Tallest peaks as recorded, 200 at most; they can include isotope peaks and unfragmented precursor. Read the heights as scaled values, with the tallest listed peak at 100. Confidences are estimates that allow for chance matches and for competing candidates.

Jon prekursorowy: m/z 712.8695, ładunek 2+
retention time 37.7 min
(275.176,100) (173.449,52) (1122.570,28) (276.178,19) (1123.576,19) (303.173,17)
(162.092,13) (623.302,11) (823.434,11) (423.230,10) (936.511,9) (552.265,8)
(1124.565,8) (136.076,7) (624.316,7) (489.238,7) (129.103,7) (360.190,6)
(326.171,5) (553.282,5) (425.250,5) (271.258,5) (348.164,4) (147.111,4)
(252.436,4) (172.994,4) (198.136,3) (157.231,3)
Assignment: [+26.0157]-YLGELTVAEFEK
Est. probability: 0.85
Other contenders: other (0.15)
Calculated mass: 1423.7235 Da
Matched intensity: 74%
Bonds covered: 8 of 11
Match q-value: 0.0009
Organism: Fusobacterium nucleatum
Measured neutral mass: 1423.724 Da
Marked peaks:
m/z 147.111: y1
m/z 423.230: y3
m/z 552.265: y4
m/z 623.302: y5
m/z 823.434: y7
m/z 936.511: y8
m/z 1122.570: y10
m/z 303.173: b2
m/z 360.190: b3
m/z 489.238: b4
m/z 129.103: y1-H2O
m/z 553.282: y10-NH3²⁺
m/z 162.092: a1
m/z 275.176: a2
m/z 136.076: immonium Y
m/z 276.178: a2 13C
m/z 1123.576: y10 13C

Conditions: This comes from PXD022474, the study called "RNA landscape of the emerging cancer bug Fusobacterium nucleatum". organism=Fusobacterium nucleatum subsp. nucleatum ATCC 23726. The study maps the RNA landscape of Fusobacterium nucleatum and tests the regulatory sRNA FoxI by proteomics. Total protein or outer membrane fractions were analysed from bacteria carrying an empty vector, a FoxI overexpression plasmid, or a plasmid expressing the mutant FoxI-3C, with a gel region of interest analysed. Recorded for this sample: strain: ATCC 23726. The digesting enzyme was trypsin. Instrument: Orbitrap Fusion; fragmentation: HCD.